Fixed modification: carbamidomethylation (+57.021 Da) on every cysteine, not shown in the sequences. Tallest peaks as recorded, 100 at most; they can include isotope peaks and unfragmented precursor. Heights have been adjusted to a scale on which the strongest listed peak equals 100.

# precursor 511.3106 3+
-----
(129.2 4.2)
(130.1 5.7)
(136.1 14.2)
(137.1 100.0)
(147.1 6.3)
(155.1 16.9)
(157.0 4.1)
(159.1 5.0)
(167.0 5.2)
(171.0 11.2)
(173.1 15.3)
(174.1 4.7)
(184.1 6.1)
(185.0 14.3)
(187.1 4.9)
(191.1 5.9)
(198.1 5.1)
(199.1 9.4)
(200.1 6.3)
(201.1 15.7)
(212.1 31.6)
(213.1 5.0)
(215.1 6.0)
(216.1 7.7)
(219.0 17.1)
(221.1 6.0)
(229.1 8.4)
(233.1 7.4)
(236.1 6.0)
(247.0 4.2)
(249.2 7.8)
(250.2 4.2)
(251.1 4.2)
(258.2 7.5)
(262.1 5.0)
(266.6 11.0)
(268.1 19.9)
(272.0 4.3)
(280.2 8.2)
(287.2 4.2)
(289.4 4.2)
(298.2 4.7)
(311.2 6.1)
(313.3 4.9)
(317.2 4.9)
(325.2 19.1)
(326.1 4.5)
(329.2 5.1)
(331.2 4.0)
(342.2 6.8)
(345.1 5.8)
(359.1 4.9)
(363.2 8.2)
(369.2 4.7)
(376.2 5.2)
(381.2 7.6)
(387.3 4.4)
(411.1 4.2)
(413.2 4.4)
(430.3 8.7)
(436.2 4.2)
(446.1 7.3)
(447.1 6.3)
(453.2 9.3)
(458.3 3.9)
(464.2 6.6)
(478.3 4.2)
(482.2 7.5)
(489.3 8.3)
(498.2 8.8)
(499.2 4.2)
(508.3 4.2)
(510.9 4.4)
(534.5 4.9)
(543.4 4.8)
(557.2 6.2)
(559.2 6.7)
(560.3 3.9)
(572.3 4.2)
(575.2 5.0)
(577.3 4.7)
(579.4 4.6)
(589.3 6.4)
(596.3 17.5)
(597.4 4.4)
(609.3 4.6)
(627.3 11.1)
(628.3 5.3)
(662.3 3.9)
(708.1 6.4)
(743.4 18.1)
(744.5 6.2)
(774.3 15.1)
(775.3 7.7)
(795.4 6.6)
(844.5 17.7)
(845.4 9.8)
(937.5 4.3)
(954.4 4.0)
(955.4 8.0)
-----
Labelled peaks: 155.1 -> y1+ +K[+8.0142], 268.1 -> y2+ +L, 381.2 -> y3+ +I, 482.2 -> y4+ +T, 596.3 -> y5+ +N, 743.4 -> y6+ +F, 844.5 -> y7+ +T, 236.1 -> b2+ +VK[+8.0142], 137.1 -> y1-H2O+, 430.3 -> b4-NH3+, 597.4 -> y5+ 13C, 744.5 -> y6+ 13C, 845.4 -> y7+ 13C
Ranked matches:
1) VK[+8.0142]PNLQTFNTILK[+8.0142] [high]
Modified residues: a heavy SILAC label on K2 and a heavy SILAC label on K13
Theoretical neutral mass: 1530.9105 Da
Observed mass: 1530.910 Da
Residues whose order the peaks leave open: V1-K2, P3-Q6

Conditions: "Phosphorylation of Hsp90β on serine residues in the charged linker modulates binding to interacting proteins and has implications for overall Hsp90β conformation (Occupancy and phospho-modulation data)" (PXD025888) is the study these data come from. Organism(s): Homo sapiens. Analysis was carried out on Orbitrap Fusion. Low-resolution MS/MS; allow 0.5 m/z on fragment masses.